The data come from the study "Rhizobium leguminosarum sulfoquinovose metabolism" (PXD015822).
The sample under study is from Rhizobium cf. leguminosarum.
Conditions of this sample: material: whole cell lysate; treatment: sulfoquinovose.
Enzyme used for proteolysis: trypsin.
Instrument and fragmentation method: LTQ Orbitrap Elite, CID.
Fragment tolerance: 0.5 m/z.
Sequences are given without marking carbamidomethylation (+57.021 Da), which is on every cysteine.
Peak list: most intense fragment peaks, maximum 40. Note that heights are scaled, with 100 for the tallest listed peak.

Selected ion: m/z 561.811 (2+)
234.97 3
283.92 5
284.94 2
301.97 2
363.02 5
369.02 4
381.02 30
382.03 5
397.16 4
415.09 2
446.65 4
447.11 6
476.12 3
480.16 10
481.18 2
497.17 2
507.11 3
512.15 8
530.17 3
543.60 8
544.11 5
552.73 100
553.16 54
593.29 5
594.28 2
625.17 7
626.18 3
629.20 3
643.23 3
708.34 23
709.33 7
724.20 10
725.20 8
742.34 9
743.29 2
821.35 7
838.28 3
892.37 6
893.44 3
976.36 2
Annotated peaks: y3 at 381.02 | y4 at 480.16 | y5 at 593.29 | y6 at 708.34 | y8 at 892.37 | y8^2+ at 446.65 | y9^2+ at 497.17 | b3 at 301.97 | b4 at 415.09 | b5 at 530.17 | b6 at 643.23 | b7 at 742.34 | b9 at 976.36 | y3-18 at 363.02 | b4-18 at 397.16 | b5-18 at 512.15 | b6-18 at 625.17 | b7-18 at 724.20 | parent-18^2+ at 552.73 | y3 13C at 382.03 | y4 13C at 481.18 | y5 13C at 594.28 | b6-18 13C at 626.18 | y6 13C at 709.33 | b7 13C at 743.29 | y8 13C at 893.44
Peptide call: ETAIDLVPHK (very high)
Formula: C50H83N13O16; Matched intensity: 70%; Bonds covered: 8 of 9; Observed mass: 1121.607 Da